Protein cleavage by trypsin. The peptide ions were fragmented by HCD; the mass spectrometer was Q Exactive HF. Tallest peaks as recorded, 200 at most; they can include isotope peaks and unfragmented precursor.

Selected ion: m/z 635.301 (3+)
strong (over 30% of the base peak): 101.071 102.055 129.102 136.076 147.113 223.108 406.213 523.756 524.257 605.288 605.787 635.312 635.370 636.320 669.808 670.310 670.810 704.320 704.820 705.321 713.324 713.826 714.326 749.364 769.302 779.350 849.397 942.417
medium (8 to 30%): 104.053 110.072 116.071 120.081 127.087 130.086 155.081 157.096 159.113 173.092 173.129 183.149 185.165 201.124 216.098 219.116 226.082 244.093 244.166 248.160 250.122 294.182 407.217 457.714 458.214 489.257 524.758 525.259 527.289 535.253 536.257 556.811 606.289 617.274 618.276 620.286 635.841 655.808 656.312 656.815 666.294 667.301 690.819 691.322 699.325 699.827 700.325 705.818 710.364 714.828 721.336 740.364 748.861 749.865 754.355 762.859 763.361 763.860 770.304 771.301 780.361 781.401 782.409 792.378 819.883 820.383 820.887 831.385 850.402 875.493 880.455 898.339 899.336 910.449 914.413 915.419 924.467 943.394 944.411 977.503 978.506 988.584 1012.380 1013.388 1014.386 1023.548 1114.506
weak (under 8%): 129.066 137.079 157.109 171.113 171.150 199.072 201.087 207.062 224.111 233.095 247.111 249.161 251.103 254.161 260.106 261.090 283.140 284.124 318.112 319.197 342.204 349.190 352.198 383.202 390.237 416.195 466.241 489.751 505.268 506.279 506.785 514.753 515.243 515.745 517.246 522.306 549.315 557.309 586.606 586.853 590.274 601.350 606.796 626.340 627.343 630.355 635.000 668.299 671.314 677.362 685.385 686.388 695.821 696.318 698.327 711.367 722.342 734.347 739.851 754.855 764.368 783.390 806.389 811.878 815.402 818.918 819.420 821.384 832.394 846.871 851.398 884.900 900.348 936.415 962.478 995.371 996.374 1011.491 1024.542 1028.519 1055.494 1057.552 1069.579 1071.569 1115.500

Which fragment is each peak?
* 147.113 = y1 +K
* 248.160 = y2 +T
* 319.197 = y3 +A
* 390.237 = y4 +A
* 620.286 = y6 +DD
* 721.336 = y7 +T
* 792.378 = y8 +A
* 849.397 = y9 +G
* 962.478 = y10 +I
* 244.093 = b2 +EN
* 779.350 = b6
* 942.417 = b7 +Y
* 1055.494 = b8 +I
* 129.102 = y1-H2O
* 130.086 = y1-NH3
* 116.071 = y2-NH3++
* 831.385 = y9-H2O
* 416.195 = y9-H2O++
* 226.082 = b2-H2O
* 102.055 = a1
* 216.098 = a2
* 914.413 = a7
* 136.076 = immonium Y
* 137.079 = immonium Y isotope
* 722.342 = y7 isotope
* 780.361 = b6 isotope
* 832.394 = y9-H2O isotope
* 850.402 = y9 isotope
* 851.398 = y9 2nd isotope
* 915.419 = a7 isotope

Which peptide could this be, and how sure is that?
#1 ENRLCYYIGATDDAATK [0.99]
Another precursor seems to contribute: RPEGRTYADYESVNECMEGVCK (4+), giving y2 250.122, b2 254.161, y3 349.190, b3 383.202, y4 406.213, y5 535.253, y6 666.294, y7 769.302